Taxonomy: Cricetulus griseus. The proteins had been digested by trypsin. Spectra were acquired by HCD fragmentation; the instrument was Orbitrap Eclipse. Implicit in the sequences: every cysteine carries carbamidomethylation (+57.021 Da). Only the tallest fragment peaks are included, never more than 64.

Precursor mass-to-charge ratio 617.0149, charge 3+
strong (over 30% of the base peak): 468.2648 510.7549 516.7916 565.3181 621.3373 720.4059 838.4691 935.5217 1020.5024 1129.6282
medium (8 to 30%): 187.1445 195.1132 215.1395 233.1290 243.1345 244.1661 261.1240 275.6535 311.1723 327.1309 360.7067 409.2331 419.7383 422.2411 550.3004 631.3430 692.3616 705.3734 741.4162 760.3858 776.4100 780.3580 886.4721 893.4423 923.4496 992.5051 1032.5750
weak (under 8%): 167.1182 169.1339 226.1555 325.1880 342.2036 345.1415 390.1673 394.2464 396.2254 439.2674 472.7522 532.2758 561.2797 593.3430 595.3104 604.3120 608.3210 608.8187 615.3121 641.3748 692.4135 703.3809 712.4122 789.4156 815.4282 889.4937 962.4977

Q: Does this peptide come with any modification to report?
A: None to report.

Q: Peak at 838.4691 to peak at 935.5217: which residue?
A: The spacing comes out at 97.0526. That corresponds to proline (P), residue mass 97.0528.

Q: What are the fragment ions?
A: [(244.1661, "y2 +PK"), (741.4162, "y7"), (838.4691, "y8 +P"), (419.7383, "y8++"), (935.5217, "y9 +P"), (468.2648, "y9++"), (1032.5750, "y10 +P"), (516.7916, "y10++"), (1129.6282, "y11 +P"), (565.3181, "y11++"), (422.2411, "b5"), (550.3004, "b6 +Q"), (621.3373, "b7 +A"), (720.4059, "b8 +V"), (226.1555, "y2-H2O"), (604.3120, "b7-NH3"), (703.3809, "b8-NH3"), (394.2464, "a5"), (593.3430, "a7"), (692.4135, "a8"), (167.1182, "internal-PP-CO"), (195.1132, "internal-PP"), (325.1880, "internal-PVQ"), (396.2254, "internal-PVQA"), (595.3104, "internal-PPVATE")]

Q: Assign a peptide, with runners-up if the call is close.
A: PAGPVQAVPPPPPVATEPK
Conf.: 99%

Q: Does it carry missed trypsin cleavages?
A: No, none.

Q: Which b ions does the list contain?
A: b5, b6, b7 and b8.

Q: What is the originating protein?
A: Splicing factor 3A subunit 1 (Sf3a1, G3I142), residues 2 to 20.

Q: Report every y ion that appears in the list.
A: y2, y7, y8, y9, y10 and y11.